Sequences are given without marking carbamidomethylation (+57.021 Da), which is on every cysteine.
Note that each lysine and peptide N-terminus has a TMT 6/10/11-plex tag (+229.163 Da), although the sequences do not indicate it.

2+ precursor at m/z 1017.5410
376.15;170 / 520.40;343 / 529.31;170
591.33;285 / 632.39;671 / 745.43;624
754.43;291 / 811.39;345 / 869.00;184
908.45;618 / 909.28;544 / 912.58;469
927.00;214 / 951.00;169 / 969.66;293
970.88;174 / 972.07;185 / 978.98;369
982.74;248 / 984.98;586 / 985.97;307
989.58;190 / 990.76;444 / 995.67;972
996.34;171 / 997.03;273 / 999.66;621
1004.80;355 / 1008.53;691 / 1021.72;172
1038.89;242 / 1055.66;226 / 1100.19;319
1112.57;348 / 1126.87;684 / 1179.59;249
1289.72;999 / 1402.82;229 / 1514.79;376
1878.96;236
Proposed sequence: CQNIYLTTGYAGSK, probability 0.99
Mass error: +0.8 ppm
Bond coverage: 10 of 13
Protein: NF-kappa-B-repressing factor (NKRF, O15226)
Location: 246-259
Protein's organism: Homo sapiens
What each peak is: 1289.72 y10, 1008.53 parent-H2O^2, 632.39 b3, 745.43 b4, 908.45 b5, 912.58 y7, 1514.79 b11, 811.39 y6, 520.40 y3, 754.43 y5, 591.33 y4, 1402.82 y11, 1021.72 b6, 376.15 y1

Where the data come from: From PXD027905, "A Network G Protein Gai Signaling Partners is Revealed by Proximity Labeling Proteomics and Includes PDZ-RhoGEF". Biological source: Homo sapiens. The protein sample was treated with trypsin for digestion. Instrument: Orbitrap Fusion; fragmentation: CID. Expect fragment mass errors of up to 0.5 m/z.